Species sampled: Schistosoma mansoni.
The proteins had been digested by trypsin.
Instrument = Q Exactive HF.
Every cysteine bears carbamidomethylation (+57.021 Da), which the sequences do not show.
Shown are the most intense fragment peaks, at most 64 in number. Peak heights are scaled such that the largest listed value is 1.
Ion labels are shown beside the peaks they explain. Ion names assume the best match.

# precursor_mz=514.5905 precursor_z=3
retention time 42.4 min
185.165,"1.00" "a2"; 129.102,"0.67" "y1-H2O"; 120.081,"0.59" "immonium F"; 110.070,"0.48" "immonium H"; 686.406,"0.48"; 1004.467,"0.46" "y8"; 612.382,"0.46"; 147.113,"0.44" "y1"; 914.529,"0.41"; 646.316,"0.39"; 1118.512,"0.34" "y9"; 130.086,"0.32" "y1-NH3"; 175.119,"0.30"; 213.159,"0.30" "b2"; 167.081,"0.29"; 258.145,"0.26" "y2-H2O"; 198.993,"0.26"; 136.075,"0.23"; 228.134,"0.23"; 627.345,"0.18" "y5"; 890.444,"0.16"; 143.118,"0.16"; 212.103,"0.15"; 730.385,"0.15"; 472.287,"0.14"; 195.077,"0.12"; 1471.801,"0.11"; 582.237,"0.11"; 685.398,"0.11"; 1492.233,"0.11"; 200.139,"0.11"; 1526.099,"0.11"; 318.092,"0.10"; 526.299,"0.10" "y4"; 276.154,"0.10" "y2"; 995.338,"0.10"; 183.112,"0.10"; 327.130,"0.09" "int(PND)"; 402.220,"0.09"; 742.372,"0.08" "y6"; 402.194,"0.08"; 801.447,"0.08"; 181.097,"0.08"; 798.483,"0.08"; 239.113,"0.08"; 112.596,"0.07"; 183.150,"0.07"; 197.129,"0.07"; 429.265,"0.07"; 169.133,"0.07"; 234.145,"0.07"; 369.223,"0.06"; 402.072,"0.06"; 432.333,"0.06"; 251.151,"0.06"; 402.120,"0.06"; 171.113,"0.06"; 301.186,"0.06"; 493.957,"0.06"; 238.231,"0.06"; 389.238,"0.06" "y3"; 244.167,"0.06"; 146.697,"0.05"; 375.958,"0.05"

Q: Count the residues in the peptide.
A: Residues: 13.

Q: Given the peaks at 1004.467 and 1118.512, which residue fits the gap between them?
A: The interval measures 114.045 and matches asparagine (N), residue mass 114.043.

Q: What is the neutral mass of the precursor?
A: 1540.750 Da, i.e. (m/z − 1.00728) × 3.

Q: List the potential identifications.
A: VINPNDFDTHIEK
Posterior probability: 99%

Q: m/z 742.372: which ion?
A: Ion: y6. m/z: 742.372. Corresponds to the last 6 residues (DTHIEK), charge 1+.

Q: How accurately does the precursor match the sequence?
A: Calculated m/z 514.5913 implies an error of -1.6 ppm.

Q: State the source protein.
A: YTH domain-containing protein (G4VB52), residues 554 to 566.